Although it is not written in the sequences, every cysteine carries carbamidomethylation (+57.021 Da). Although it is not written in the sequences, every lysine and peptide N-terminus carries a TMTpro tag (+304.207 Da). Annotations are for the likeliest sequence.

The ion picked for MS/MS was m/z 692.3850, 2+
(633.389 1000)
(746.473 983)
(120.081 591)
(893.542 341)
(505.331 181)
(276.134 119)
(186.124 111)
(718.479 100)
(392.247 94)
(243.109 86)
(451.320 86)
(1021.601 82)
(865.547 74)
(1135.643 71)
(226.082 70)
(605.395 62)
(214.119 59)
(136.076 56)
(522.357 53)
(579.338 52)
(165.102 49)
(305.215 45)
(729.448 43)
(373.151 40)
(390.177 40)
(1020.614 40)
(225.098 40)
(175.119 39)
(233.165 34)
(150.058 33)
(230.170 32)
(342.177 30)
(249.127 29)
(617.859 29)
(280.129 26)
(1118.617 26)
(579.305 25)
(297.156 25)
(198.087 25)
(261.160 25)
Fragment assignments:
150.058,y1
249.127,y2
392.247,b1
505.331,b2
633.389,b3
746.473,b4
893.542,b5
1021.601,b6
1135.643,b7
729.448,b4-NH3
1118.617,b7-NH3
605.395,a3
718.479,a4
865.547,a5
186.124,internal NV-CO
214.119,internal NV
233.165,internal LF-CO
243.109,internal QN
261.160,internal LF
276.134,internal FQ
342.177,internal QNV
390.177,internal FQN
120.081,imm. F
305.215,whole tag
Peptide matches:
1. SLQLFQNVM (confidence 99%)
Elemental formula: C56[13C]7H103N13[15N]2O17S
Calculated monoisotopic mass: 1382.7553 Da
Error: +0.1 ppm
Bond coverage: 8 of 8
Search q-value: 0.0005
Protein match: A-type potassium channel modulatory protein KCNIP1 (Kcnip1, Q8R426)
Species: Rattus norvegicus
Neutral mass: 1382.755 Da
Residues whose order the peaks leave open: none

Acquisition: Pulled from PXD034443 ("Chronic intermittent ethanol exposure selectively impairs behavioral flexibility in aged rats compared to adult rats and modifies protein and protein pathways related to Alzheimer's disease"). Species of origin: Rattus norvegicus. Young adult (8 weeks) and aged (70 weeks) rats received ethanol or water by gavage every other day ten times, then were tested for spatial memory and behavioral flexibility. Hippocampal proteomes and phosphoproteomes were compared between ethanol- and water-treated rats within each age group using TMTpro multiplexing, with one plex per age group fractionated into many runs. Digestion enzyme: trypsin. Instrument of acquisition: Q Exactive HF.